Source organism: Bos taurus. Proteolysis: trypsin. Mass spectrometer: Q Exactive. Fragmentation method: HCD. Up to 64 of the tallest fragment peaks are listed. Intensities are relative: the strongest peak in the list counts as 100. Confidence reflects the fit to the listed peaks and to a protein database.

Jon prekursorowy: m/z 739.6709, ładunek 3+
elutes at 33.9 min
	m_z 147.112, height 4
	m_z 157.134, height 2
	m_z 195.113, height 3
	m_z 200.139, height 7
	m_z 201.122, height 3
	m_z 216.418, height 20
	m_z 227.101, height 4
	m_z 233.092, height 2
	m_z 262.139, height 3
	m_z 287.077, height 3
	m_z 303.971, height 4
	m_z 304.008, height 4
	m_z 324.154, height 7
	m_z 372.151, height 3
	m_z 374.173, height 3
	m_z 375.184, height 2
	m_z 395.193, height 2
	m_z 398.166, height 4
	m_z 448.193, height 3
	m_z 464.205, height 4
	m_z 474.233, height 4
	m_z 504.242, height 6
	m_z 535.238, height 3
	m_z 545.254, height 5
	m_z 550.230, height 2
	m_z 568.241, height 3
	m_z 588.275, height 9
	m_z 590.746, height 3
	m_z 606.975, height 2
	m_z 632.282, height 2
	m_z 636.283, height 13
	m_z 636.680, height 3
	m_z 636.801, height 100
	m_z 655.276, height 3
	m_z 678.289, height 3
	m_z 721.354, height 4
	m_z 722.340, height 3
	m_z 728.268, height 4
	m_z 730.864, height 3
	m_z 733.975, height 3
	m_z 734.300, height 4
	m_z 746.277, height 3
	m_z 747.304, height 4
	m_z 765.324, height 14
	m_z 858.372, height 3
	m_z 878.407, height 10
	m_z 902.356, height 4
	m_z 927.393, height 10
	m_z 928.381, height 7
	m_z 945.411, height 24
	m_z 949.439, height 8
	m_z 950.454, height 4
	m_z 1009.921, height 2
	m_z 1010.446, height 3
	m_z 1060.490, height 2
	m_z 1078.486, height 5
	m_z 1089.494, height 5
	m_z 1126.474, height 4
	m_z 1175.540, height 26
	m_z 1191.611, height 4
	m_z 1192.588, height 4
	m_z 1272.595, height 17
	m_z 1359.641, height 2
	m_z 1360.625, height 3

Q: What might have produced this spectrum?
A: AKPDANC(+57.02)TSPPEALETSEGDK
How sure: 0.99
Also possible: none close

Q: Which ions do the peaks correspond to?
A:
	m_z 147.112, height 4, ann y1+
	m_z 157.134, height 2, ann none
	m_z 195.113, height 3, ann internal PP
	m_z 200.139, height 7, ann b2+
	m_z 201.122, height 3, ann none
	m_z 216.418, height 20, ann none
	m_z 227.101, height 4, ann internal PE
	m_z 233.092, height 2, ann none
	m_z 262.139, height 3, ann y2+
	m_z 287.077, height 3, ann none
	m_z 303.971, height 4, ann none
	m_z 304.008, height 4, ann none
	m_z 324.154, height 7, ann internal PPE
	m_z 372.151, height 3, ann none
	m_z 374.173, height 3, ann none
	m_z 375.184, height 2, ann none
	m_z 395.193, height 2, ann b4-NH3+
	m_z 398.166, height 4, ann internal PDAN
	m_z 448.193, height 3, ann none
	m_z 464.205, height 4, ann b9-H2O++
	m_z 474.233, height 4, ann none
	m_z 504.242, height 6, ann none
	m_z 535.238, height 3, ann y5+
	m_z 545.254, height 5, ann none
	m_z 550.230, height 2, ann none
	m_z 568.241, height 3, ann none
	m_z 588.275, height 9, ann y11++
	m_z 590.746, height 3, ann none
	m_z 606.975, height 2, ann none
	m_z 632.282, height 2, ann none
	m_z 636.283, height 13, ann y6+
	m_z 636.680, height 3, ann none
	m_z 636.801, height 100, ann y12++
	m_z 655.276, height 3, ann none
	m_z 678.289, height 3, ann none
	m_z 721.354, height 4, ann none
	m_z 722.340, height 3, ann none
	m_z 728.268, height 4, ann none
	m_z 730.864, height 3, ann none
	m_z 733.975, height 3, ann none
	m_z 734.300, height 4, ann none
	m_z 746.277, height 3, ann none
	m_z 747.304, height 4, ann none
	m_z 765.324, height 14, ann y7+
	m_z 858.372, height 3, ann b8+
	m_z 878.407, height 10, ann y8+
	m_z 902.356, height 4, ann none
	m_z 927.393, height 10, ann b9-H2O+
	m_z 928.381, height 7, ann b9-NH3+
	m_z 945.411, height 24, ann b9+
	m_z 949.439, height 8, ann y9+
	m_z 950.454, height 4, ann none
	m_z 1009.921, height 2, ann none
	m_z 1010.446, height 3, ann none
	m_z 1060.490, height 2, ann none
	m_z 1078.486, height 5, ann y10+
	m_z 1089.494, height 5, ann none
	m_z 1126.474, height 4, ann none
	m_z 1175.540, height 26, ann y11+
	m_z 1191.611, height 4, ann none
	m_z 1192.588, height 4, ann none
	m_z 1272.595, height 17, ann y12+
	m_z 1359.641, height 2, ann none
	m_z 1360.625, height 3, ann none

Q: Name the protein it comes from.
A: Receptor-type tyrosine-protein phosphatase C (PTPRC, A0AAA9S9Q3), residues 1284 to 1304.

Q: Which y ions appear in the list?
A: y1, y2, y5, y6, y7, y8, y9, y10, y11 and y12.

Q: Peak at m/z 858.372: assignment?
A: The ion observed at m/z 858.372 is b8+. It represents the first 8 residues (AKPDANCT), charge 1+.